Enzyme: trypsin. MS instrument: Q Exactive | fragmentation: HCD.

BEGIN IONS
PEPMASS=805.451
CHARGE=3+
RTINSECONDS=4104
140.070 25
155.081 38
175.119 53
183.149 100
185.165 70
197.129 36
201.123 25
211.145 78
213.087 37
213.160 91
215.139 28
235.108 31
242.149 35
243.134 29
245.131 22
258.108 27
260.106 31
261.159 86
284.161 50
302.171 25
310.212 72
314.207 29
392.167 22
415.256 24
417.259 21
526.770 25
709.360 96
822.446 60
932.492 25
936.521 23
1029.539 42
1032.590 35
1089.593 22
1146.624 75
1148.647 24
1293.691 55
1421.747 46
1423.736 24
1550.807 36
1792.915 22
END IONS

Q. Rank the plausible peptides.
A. VLTPIVIQEGAFGGPIIYENKR
Chance of being right: 99%

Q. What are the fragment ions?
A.
175.119	y1+ +R
417.259	y3+ +NK
709.360	y5+ +YE
822.446	y6+ +I
1032.590	y8+ +PI
1089.593	y9+ +G
1146.624	y10+ +G
1293.691	y11+ +F
1421.747	y13+ +GA
1550.807	y14+ +E
213.160	b2+ +VL
314.207	b3+ +T
185.165	a2+
155.081	int(GP)
183.149	int(PI-CO)
197.129	int(LT-H2O)
211.145	int(PI)
215.139	int(LT)
242.149	int(IQ)
258.108	int(QE)
310.212	int(PIV)

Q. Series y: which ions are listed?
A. y1, y3, y5, y6, y8, y9, y10, y11, y13 and y14.

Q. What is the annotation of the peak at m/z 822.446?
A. Ion: y6+. m/z: 822.446. Corresponds to the last 6 residues (IYENKR), charge 1+.